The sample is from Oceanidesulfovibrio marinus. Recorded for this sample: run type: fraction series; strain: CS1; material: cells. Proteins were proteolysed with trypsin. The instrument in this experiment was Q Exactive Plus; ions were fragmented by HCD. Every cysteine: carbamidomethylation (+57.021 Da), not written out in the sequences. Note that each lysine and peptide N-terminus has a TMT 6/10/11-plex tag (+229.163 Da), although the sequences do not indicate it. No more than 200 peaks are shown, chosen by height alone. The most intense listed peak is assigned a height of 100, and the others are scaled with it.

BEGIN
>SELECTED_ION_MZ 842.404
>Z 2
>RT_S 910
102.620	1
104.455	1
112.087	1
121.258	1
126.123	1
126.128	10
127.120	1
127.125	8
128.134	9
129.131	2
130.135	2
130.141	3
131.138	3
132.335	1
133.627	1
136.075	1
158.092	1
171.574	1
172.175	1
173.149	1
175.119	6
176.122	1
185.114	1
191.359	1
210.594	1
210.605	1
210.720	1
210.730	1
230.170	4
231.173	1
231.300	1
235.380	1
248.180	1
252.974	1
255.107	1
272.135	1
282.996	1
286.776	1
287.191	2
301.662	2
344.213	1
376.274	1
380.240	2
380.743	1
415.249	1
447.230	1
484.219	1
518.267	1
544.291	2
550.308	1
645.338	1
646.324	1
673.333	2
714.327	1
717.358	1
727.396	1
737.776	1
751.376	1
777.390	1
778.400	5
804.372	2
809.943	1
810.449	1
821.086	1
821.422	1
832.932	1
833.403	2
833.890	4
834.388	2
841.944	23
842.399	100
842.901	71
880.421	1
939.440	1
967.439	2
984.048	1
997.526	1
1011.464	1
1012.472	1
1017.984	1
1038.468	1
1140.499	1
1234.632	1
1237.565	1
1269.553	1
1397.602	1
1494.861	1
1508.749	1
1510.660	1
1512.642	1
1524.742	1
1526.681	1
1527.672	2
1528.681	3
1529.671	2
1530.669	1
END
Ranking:
1. GQEEMYAQASANR | 0.99
PTMs: only the fixed ones | Explained intensity: 78% | Bond coverage: 10 of 12 | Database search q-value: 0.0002
Peak identities: 112.09 -> immonium R-NH3, 126.12 -> reporter, 126.13 -> reporter, 127.12 -> reporter, 127.13 -> reporter, 128.13 -> reporter, 129.13 -> reporter, 130.14 -> reporter, 130.14 -> reporter, 131.14 -> reporter, 136.08 -> immonium Y, 158.09 -> y1-NH3, 175.12 -> y1, 176.12 -> y1 isotope, 230.17 -> tag ion, 231.17 -> tag ion isotope, 272.14 -> y2-NH3, 287.19 -> b1, 415.25 -> b2, 447.23 -> y4, 518.27 -> y5, 544.29 -> b3, 645.34 -> a4, 646.32 -> y6, 673.33 -> b4, 717.36 -> y7, 804.37 -> b5, 833.40 -> prec-H2O++, 833.89 -> prec-NH3++, 834.39 -> prec-NH3++ isotope, 842.40 -> prec++, 842.90 -> prec++ isotope, 880.42 -> y8, 939.44 -> a6, 967.44 -> b6, 1011.46 -> y9, 1012.47 -> y9 isotope, 1038.47 -> b7, 1140.50 -> y10, 1237.57 -> b9, 1269.55 -> y11, 1397.60 -> y12